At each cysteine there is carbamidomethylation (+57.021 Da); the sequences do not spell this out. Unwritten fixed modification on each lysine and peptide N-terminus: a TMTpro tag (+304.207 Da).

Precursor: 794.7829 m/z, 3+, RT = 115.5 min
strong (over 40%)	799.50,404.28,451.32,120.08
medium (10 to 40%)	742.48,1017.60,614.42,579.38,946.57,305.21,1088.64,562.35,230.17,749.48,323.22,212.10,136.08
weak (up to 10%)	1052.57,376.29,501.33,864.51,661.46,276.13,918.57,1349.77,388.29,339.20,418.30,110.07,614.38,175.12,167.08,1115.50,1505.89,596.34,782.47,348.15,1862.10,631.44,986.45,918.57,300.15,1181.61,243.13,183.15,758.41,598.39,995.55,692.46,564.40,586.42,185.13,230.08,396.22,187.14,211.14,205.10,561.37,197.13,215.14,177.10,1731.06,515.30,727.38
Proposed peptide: VPLQGFAALEGMN[+0.9840]GIQK
Match probability: 0.99
PTMs: deamidation on N13 | Molecular formula: C95[13C]14H178N22[15N]4O30S | Theoretical neutral mass: 2381.3274 Da | Error: -0.2 ppm | Share of listed intensity explained: 78% | Cleavages seen: 16 of 16 | Protein: E3 ubiquitin-protein ligase HUWE1 (Huwe1, Q7TMY8) | Protein positions: 4309-4325 | Precursor neutral mass: 2381.327 Da | Residues the ladder does not order: none
Fragment matches:
  120.08 Imm-F
  177.10 internal GF-CO
  183.15 internal PL-CO
  185.13 internal AL
  205.10 internal GF
  211.14 internal PL
  215.14 internal LE-CO
  243.13 internal LE
  276.13 internal GFA
  300.15 internal LEG
  305.21 intact tag
  339.20 internal PLQ
  376.29 a1
  396.22 internal PLQG
  404.28 b1
  451.32 y1
  501.33 b2
  561.37 y2-H2O
  562.35 y2-NH3
  579.38 y2
  586.42 a3
  614.42 b3
  692.46 y3
  742.48 b4
  749.48 y4
  782.47 b5-NH3
  799.50 b5
  864.51 y5
  918.57 a6
  946.57 b6
  995.55 y6
  1017.60 b7
  1052.57 y7
  1088.64 b8
  1181.61 y8

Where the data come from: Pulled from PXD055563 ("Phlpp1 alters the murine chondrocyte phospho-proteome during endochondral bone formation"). The sample was prepared from Mus musculus. Experimental condition: material: chondrocytes; extract: total protein (unenriched); fraction: 01. The protease used was trypsin. Data acquired on Orbitrap Fusion Lumos.